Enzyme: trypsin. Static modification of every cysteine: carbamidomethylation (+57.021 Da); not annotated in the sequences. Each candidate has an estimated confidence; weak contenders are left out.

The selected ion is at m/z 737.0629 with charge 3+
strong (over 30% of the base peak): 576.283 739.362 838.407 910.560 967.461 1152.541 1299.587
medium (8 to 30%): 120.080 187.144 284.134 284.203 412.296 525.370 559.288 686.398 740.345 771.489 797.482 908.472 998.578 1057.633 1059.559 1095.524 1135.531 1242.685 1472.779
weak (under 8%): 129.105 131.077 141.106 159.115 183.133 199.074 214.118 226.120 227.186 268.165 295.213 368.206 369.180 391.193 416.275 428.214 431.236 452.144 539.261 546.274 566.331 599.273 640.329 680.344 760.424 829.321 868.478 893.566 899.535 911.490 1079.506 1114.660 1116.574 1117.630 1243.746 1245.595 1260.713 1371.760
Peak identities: 416.275 -> y3; 576.283 -> y4; 739.362 -> y5; 838.407 -> y6; 967.461 -> y7; 1095.524 -> y8; 1152.541 -> y9; 1299.587 -> y10; 412.296 -> b4; 525.370 -> b5; 797.482 -> b8; 910.560 -> b9; 1057.633 -> b10; 1114.660 -> b11; 1242.685 -> b12; 1371.760 -> b13; 686.398 -> b13++; 539.261 -> y8-H2O++; 1135.531 -> y9-NH3; 295.213 -> b3-H2O; 893.566 -> b9-NH3; 120.080 -> immonium F
ID: KIAVIGQSLFGQEVYCQLR
How sure: secure
PTMs: only the fixed ones | Precursor error: -2.5 ppm | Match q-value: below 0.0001 | Neutral mass: 2208.167 Da